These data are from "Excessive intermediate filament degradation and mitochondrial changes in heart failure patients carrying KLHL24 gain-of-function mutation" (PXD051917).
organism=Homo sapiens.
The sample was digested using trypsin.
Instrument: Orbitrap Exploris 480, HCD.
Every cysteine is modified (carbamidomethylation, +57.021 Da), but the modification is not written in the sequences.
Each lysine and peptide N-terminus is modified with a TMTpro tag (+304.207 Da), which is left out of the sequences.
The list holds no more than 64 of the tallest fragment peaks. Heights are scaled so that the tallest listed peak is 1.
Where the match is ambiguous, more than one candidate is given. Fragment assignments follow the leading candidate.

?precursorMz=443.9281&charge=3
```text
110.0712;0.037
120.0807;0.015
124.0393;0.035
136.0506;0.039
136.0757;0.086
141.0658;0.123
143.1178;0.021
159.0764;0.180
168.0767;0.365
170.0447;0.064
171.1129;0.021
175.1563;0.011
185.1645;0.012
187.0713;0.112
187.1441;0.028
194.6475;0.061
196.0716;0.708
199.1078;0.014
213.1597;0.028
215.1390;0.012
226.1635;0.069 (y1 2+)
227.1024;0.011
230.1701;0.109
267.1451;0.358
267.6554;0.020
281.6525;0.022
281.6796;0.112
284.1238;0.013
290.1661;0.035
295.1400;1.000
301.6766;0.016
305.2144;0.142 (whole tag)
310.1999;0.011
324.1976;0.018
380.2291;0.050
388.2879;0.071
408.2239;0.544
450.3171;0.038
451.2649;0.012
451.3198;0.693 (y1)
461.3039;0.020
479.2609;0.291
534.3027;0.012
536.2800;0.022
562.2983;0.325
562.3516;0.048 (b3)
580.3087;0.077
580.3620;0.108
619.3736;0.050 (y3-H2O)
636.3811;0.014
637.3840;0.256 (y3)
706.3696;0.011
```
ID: VASMDAK [possible]
Observed mass: 1328.762 Da